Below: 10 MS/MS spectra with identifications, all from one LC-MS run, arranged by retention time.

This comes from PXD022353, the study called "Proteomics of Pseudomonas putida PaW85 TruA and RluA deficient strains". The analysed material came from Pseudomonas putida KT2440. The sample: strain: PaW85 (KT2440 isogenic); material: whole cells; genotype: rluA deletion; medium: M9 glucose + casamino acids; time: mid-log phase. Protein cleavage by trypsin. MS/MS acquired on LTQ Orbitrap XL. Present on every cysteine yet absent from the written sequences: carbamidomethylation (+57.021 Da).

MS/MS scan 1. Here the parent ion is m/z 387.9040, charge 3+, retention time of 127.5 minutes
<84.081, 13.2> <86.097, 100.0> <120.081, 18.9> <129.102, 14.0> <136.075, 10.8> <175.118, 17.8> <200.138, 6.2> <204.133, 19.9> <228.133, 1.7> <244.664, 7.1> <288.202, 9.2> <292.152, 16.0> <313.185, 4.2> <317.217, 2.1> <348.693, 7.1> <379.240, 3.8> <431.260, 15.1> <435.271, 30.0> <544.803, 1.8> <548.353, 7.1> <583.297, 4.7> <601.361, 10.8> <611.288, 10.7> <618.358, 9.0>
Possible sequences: {"YKGVLGINIGK": "secure"}
Calculated monoisotopic mass: 1160.6917 Da | Protein's organism: Pseudomonas putida | Neutral mass: 1160.690 Da
Matched peaks:
86.097 immonium L/I
204.133 y2
431.260 y4
129.102 y1-H2O
84.081 immonium K-NH3
136.075 immonium Y
601.361 y6
618.358 b6
200.138 int IN-CO
317.217 y3
228.133 int IN

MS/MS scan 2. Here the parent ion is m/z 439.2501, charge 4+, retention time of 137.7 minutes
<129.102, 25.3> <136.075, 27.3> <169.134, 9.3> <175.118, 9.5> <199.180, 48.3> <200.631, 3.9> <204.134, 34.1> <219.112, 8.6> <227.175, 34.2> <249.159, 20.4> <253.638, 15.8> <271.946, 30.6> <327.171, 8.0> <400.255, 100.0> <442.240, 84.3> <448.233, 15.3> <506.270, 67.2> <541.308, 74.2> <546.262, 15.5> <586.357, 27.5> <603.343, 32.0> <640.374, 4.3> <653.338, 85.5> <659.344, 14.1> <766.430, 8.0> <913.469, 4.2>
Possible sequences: {"RGLDVVDTGAAISVPVGK": "probable"}
Calculated monoisotopic mass: 1752.9734 Da | Protein's organism: Pseudomonas putida | Neutral mass: 1752.971 Da
Matched peaks:
400.255 y4
442.240 b4
541.308 b5
204.134 y2
586.357 y6
129.102 y1-H2O
448.233 b9-H2O++
640.374 b6
913.469 b9
200.631 y4++

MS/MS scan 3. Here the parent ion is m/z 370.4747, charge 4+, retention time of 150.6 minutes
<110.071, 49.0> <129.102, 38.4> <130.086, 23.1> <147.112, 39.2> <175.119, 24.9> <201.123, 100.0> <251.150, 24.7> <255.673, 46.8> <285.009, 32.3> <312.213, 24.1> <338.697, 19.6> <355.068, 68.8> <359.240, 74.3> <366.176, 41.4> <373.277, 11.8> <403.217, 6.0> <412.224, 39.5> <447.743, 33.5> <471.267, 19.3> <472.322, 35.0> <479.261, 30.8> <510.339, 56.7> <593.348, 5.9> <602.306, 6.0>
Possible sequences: {"RVHSLTEALIALR": "secure"}
Calculated monoisotopic mass: 1477.8729 Da | Protein's organism: Pseudomonas putida | Neutral mass: 1477.870 Da
Matched peaks:
359.240 y3
110.071 immonium H
412.224 b7++
472.322 y4
447.743 b8++
175.119 y1
338.697 b6-H2O++
403.217 b7-H2O++
593.348 b5

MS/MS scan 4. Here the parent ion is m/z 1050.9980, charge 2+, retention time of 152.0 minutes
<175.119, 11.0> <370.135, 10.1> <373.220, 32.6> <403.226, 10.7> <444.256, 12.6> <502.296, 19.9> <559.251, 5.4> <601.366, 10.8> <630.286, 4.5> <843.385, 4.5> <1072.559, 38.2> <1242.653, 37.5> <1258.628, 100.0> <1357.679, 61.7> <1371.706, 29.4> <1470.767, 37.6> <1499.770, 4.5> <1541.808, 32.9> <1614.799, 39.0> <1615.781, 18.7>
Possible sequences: {"DGQSVDQLGEGEEGVVVLDR": "probable"}
Calculated monoisotopic mass: 2099.9971 Da | Protein's organism: Pseudomonas putida | Neutral mass: 2099.981 Da
Matched peaks:
1258.628 y12
1614.799 y15
1072.559 y10
1371.706 y13
502.296 y4
175.119 y1
601.366 y5
403.226 y3
370.135 b4-H2O
843.385 b8
1499.770 y14
Probable second peptide in the scan: AMENLAIDGGGHLTYLAPTR (2+), giving y3 373.220, y4 444.256, b5 559.251, y12 1242.653, y13 1357.679, y14 1470.767, y15 1541.808

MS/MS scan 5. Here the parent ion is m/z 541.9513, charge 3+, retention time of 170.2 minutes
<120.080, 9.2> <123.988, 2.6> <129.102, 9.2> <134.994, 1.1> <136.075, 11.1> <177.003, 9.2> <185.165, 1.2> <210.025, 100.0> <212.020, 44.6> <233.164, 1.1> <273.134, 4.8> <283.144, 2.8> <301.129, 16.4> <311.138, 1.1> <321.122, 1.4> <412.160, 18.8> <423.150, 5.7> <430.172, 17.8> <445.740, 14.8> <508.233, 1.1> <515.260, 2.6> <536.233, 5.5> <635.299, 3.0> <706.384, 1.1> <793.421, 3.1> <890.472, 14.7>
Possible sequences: {"SGYDIVVPSNNFLAK": "probable"}
Calculated monoisotopic mass: 1622.8304 Da | Protein's organism: Pseudomonas putida | Neutral mass: 1622.832 Da
Matched peaks:
445.740 y8++
890.472 y8
136.075 immonium Y
120.080 immonium F
129.102 y1-H2O
423.150 b4
536.233 b5
793.421 y7
635.299 b6
706.384 y6

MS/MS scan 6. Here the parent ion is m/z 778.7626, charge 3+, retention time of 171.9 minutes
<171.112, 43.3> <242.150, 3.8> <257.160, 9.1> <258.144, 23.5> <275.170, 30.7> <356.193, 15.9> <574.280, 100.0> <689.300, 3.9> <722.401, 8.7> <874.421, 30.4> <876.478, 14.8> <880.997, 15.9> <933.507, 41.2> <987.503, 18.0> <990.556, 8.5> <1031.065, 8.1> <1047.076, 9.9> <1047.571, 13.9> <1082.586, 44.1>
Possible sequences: {"AVANINGPIRDLLLGKDPSDQK": "probable"}
Calculated monoisotopic mass: 2333.2703 Da | Protein's organism: Pseudomonas putida | Neutral mass: 2333.266 Da
Matched peaks:
574.280 y5
1082.586 y20++
171.112 b2
933.507 y17++
275.170 y2
874.421 y8
258.144 y2-NH3
987.503 y9
880.997 b17++
356.193 b4
876.478 y16++
1047.571 y19++ 13C
1047.076 y19++
257.160 y2-H2O
689.300 y6
242.150 b3

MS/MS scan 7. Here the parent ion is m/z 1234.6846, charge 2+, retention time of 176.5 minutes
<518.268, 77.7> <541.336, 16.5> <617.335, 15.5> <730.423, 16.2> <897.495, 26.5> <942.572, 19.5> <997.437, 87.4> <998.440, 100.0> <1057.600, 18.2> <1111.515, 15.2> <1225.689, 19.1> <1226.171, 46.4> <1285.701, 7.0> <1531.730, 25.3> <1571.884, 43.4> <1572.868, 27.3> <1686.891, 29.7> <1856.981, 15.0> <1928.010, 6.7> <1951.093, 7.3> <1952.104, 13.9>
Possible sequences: {"IALKDAGIDASKIDDVILVGGQTR": "probable"}
Calculated monoisotopic mass: 2467.3646 Da | Protein's organism: Pseudomonas putida | Neutral mass: 2467.355 Da
Matched peaks:
518.268 y5
1226.171 precursor-NH3++
1571.884 y15
1686.891 y16
897.495 b9
942.572 y9
1225.689 precursor-H2O++
1057.600 y10
541.336 b5
730.423 y7
617.335 y6
1856.981 y18
1952.104 b19 13C
1951.093 b19
1285.701 y12
1928.010 y19

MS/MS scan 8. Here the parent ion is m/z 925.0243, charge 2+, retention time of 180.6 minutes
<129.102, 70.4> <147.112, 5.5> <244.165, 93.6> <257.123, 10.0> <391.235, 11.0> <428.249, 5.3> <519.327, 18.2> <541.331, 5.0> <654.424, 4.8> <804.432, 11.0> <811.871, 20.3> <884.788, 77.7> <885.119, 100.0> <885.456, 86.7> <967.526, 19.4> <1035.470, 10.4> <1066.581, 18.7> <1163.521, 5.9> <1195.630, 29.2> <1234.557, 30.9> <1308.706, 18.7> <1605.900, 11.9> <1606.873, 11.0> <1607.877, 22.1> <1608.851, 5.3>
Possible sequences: {"LKGELLEVFSVDKFPK": "secure"}
Calculated monoisotopic mass: 1848.0397 Da | Protein's organism: Pseudomonas putida | Neutral mass: 1848.034 Da
Matched peaks:
244.165 y2
129.102 y1-H2O
1195.630 y10
1607.877 y14
967.526 y8
1066.581 y9
1308.706 y11
519.327 y4
1605.900 b14
804.432 y14++
391.235 y3
147.112 y1
428.249 b4
541.331 b5
654.424 b6

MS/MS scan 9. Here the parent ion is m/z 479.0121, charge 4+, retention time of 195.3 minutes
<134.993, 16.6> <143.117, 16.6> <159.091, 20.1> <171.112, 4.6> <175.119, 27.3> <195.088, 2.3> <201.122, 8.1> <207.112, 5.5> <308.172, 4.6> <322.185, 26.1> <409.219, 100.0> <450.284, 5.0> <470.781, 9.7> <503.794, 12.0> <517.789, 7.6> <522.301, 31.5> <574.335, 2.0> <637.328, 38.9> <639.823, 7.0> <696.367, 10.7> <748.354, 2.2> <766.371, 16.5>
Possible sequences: {"LGIGHIKWELEDLSFR": "secure"}
Calculated monoisotopic mass: 1912.0207 Da | Protein's organism: Pseudomonas putida | Neutral mass: 1912.019 Da
Matched peaks:
409.219 y3
637.328 y5
522.301 y4
175.119 y1
322.185 y2
159.091 immonium W
143.117 a2
766.371 y6
696.367 b12++
201.122 int LS
517.789 b9++
171.112 b2
308.172 int IGH
195.088 int GH
748.354 y6-H2O
574.335 b10++

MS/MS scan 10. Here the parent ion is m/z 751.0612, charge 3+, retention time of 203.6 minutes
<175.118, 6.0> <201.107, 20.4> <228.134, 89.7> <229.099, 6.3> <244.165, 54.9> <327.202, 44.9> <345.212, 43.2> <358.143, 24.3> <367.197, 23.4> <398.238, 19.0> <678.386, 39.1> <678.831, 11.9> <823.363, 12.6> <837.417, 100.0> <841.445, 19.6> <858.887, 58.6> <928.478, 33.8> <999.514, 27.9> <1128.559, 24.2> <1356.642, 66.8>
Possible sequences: {"LNVAPSISLPMEASYGYITPK": "secure"}
Calculated monoisotopic mass: 2250.1606 Da | Protein's organism: Pseudomonas putida | Neutral mass: 2250.162 Da
Matched peaks:
228.134 b2
1356.642 y12
244.165 y2
327.202 b3
345.212 y3
678.386 y6
928.478 y8
999.514 y9
358.143 int PME
1128.559 y10
201.107 int PM-CO
841.445 y7
398.238 b4
678.831 y12++
229.099 int PM